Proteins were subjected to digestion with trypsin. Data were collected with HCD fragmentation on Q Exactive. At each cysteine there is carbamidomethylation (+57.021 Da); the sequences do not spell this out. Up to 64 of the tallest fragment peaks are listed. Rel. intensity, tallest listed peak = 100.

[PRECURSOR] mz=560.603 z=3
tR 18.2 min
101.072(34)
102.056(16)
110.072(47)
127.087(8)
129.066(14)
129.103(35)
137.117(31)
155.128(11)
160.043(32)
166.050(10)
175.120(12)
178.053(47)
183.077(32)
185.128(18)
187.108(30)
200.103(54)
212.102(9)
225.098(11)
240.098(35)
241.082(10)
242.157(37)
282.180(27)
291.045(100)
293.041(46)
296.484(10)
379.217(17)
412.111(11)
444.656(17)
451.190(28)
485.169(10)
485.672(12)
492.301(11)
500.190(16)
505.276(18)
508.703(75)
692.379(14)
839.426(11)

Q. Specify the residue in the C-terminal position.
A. K, that is, lysine.

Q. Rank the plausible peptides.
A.
1. AQEQQQQM(+15.99)AELHSK(+8.01)	99%

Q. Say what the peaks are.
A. 155.13 = y1, 242.16 = y2, 379.22 = y3, 492.30 = y4, 692.38 = y6, 839.43 = y7, 200.10 = b2, 137.12 = y1-H2O, 183.08 = b2-NH3, 101.07 = imm. Q, 102.06 = imm. E, 110.07 = imm. H

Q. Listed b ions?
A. b2.

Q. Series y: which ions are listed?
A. y1, y2, y3, y4, y6 and y7.

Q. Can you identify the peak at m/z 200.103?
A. The peak at m/z 200.103 belongs to b2, i.e. the first 2 residues (AQ), charge 1+.